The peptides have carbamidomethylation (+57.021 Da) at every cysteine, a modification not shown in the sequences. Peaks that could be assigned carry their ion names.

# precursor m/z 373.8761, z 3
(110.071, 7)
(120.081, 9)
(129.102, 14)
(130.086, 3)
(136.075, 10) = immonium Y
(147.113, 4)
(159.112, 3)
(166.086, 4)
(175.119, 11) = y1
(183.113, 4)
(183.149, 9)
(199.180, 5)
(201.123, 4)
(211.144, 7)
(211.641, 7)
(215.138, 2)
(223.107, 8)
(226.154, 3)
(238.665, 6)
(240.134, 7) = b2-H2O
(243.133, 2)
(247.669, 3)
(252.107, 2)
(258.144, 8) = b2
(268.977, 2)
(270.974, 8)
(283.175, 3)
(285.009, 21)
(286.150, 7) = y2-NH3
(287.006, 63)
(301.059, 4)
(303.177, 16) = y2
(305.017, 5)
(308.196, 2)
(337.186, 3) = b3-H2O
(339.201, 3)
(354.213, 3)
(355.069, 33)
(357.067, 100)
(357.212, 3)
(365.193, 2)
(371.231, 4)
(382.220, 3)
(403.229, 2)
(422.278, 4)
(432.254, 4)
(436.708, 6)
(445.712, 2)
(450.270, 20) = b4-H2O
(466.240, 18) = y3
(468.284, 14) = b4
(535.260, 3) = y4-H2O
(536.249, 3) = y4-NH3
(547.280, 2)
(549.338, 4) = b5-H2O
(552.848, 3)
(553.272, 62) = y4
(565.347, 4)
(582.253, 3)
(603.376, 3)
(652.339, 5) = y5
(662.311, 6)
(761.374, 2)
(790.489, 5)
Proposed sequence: EKPIVSYQR [99%]
Elemental formula: C50H82N14O15; Precursor error: -1.7 ppm; Bond coverage: 6 of 8; Protein: Centrosome-associated protein ALMS1 (ALMS1, Q8TCU4); Species: Homo sapiens; Observed mass: 1118.606 Da; Order taken from the database: E1-K2, P3-I4

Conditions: The material is from Homo sapiens. Protein cleavage by trypsin. Fragmented using HCD.